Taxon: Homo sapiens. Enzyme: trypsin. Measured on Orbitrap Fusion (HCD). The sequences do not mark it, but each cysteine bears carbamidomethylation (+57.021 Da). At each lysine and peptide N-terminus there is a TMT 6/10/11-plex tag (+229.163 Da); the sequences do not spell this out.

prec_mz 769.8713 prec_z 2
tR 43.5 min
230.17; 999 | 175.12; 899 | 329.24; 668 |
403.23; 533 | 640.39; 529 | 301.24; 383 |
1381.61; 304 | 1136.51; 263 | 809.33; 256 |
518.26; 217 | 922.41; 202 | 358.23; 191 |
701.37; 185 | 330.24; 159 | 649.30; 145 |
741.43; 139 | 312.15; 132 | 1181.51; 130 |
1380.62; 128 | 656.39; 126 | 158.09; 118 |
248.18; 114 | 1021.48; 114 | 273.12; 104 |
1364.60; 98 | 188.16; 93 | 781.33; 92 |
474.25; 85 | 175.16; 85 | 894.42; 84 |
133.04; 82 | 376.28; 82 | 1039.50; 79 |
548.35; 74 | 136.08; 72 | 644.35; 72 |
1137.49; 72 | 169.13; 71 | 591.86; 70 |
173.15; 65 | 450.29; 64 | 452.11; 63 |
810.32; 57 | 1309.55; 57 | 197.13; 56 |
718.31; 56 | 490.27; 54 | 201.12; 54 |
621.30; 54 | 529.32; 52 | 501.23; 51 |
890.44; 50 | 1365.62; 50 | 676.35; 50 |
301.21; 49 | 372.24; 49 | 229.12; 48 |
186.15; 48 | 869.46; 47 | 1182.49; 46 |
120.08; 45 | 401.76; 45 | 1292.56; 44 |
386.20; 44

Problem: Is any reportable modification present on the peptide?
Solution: No modifications to list.

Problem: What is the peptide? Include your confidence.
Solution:
* QCMCLVDLDR: 0.99

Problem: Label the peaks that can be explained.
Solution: 175.12 (y1), 403.23 (y3), 890.44 (y7), 1181.51 (y9), 358.23 (b1), 518.26 (b2), 649.30 (b3), 809.33 (b4), 922.41 (b5), 1021.48 (b6), 1136.51 (b7), 158.09 (y1-NH3), 273.12 (y2-NH3), 386.20 (y3-NH3), 501.23 (b2-NH3), 330.24 (a1), 490.27 (a2), 621.30 (a3), 781.33 (a4), 894.42 (a5), 452.11 (CMC internal), 133.04 (immonium C(cam)), 230.17 (cleaved tag)

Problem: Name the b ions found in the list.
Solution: b1, b2, b3, b4, b5, b6 and b7.

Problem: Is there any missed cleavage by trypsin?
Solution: Zero.

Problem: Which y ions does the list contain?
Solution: y1, y3, y7 and y9.

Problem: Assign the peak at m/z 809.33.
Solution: m/z: 809.33 | Ion: b4 | Description: the first 4 residues (QCMC), charge 1+